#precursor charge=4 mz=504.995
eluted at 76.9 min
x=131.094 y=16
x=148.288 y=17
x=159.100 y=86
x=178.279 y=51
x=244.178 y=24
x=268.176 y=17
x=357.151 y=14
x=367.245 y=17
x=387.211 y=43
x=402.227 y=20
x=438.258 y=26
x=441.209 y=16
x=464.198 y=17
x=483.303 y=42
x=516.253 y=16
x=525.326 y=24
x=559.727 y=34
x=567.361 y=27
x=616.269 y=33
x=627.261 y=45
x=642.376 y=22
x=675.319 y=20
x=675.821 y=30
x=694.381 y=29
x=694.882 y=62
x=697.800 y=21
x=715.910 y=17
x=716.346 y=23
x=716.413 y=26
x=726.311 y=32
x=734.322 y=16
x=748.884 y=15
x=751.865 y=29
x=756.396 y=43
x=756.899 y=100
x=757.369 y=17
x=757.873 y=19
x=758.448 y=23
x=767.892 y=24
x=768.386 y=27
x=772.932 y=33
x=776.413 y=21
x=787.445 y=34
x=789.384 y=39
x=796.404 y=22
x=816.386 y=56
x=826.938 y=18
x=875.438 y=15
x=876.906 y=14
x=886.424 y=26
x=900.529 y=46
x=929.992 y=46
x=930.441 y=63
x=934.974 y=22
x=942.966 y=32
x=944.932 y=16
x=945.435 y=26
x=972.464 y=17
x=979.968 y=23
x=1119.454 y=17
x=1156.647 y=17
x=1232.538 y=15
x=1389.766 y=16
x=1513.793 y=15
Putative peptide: IHVLSGYLM(+15.99)C(+57.02)SHAEDLR [0.99]
PTMs: oxidation on M9 and carbamidomethylation on C10
Source protein: WD repeat-containing protein 26 (Wdr26, Q8C6G8)
Location: 230-246
Stretches of unproven order: I1-H2, L4-S5, M9-H12, D15-L16
Matched peaks:
x=131.094 y=16 "?"
x=148.288 y=17 "?"
x=159.100 y=86 "z_1"
x=178.279 y=51 "?"
x=244.178 y=24 "?"
x=268.176 y=17 "c_2"
x=357.151 y=14 "?"
x=367.245 y=17 "c_3"
x=387.211 y=43 "z_3"
x=402.227 y=20 "?"
x=438.258 y=26 "?"
x=441.209 y=16 "?"
x=464.198 y=17 "?"
x=483.303 y=42 "?"
x=516.253 y=16 "z_4"
x=525.326 y=24 "?"
x=559.727 y=34 "z_9^2"
x=567.361 y=27 "c_5"
x=616.269 y=33 "z_10^2"
x=627.261 y=45 "?"
x=642.376 y=22 "?"
x=675.319 y=20 "?"
x=675.821 y=30 "?"
x=694.381 y=29 "?"
x=694.882 y=62 "?"
x=697.800 y=21 "z_11^2"
x=715.910 y=17 "?"
x=716.346 y=23 "c_12^2"
x=716.413 y=26 "?"
x=726.311 y=32 "z_12^2"
x=734.322 y=16 "?"
x=748.884 y=15 "?"
x=751.865 y=29 "c_13^2"
x=756.396 y=43 "?"
x=756.899 y=100 "?"
x=757.369 y=17 "?"
x=757.873 y=19 "?"
x=758.448 y=23 "?"
x=767.892 y=24 "?"
x=768.386 y=27 "?"
x=772.932 y=33 "?"
x=776.413 y=21 "?"
x=787.445 y=34 "c_7"
x=789.384 y=39 "?"
x=796.404 y=22 "?"
x=816.386 y=56 "c_14^2"
x=826.938 y=18 "?"
x=875.438 y=15 "?"
x=876.906 y=14 "?"
x=886.424 y=26 "?"
x=900.529 y=46 "c_8"
x=929.992 y=46 "?"
x=930.441 y=63 "c_16^2"
x=934.974 y=22 "?"
x=942.966 y=32 "?"
x=944.932 y=16 "?"
x=945.435 y=26 "?"
x=972.464 y=17 "?"
x=979.968 y=23 "?"
x=1119.454 y=17 "z_9+1"
x=1156.647 y=17 "?"
x=1232.538 y=15 "z_10+1"
x=1389.766 y=16 "?"
x=1513.793 y=15 "?"

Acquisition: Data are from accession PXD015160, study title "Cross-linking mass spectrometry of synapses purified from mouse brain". The biological source of the sample is Mus musculus. Experimental condition: material: hippocampal synaptosomes; treatment: DSSO cross-linking. The proteins underwent trypsin digestion. Measured on LTQ Orbitrap (ETD).